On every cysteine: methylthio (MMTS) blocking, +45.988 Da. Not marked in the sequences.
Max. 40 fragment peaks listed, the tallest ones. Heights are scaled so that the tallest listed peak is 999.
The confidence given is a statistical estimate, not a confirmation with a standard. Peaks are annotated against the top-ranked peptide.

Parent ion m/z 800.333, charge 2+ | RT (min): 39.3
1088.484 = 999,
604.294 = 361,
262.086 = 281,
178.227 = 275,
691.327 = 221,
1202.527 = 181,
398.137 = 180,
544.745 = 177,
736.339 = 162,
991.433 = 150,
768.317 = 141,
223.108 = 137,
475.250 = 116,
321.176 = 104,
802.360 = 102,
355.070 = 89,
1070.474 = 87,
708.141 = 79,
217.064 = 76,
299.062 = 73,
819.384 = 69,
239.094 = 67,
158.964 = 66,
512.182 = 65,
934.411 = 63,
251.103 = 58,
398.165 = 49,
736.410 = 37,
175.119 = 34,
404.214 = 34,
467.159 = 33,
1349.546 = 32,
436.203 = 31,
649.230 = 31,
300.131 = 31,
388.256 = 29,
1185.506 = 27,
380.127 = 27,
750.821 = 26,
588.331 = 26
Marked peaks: [(321.18, "y3"), (436.20, "y4"), (604.29, "y6"), (691.33, "y7"), (819.38, "y8"), (934.41, "y9"), (991.43, "y10"), (1088.48, "y11"), (544.75, "y11^2"), (1202.53, "y12"), (251.10, "b2"), (398.14, "b3"), (512.18, "b4"), (802.36, "y8-17"), (1070.47, "y11-18"), (1185.51, "y12-17"), (380.13, "b3-18"), (649.23, "b6-17"), (223.11, "a2"), (262.09, "int(M[Oxidation]N)"), (398.17, "int(PGDQ)")]
First choice: SYM[Oxidation]NPGDQSPADSSK
P(correct): 99%
Other candidates: n/a
Mods: oxidation on M3 | Calculated mass: 1598.6519 Da | Bonds covered: 10 of 14 | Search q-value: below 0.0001 | Precursor neutral mass: 1598.651 Da

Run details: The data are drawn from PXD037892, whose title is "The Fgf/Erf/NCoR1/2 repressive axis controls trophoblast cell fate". The analysed material came from Mus musculus. Recorded for this sample: strain: TSGFP trophoblast stem cell line; material: trophoblast stem cells; genotype: Tbl1x-3xFlag overexpression; treatment: PD0325901; dose: 3 µM; extract: anti-FLAG co-immunoprecipitation of nuclear extract, on-bead digest; method: Orbitrap Fusion Lumos. Proteins were cut into peptides with trypsin. For these spectra the fragmentation method was HCD.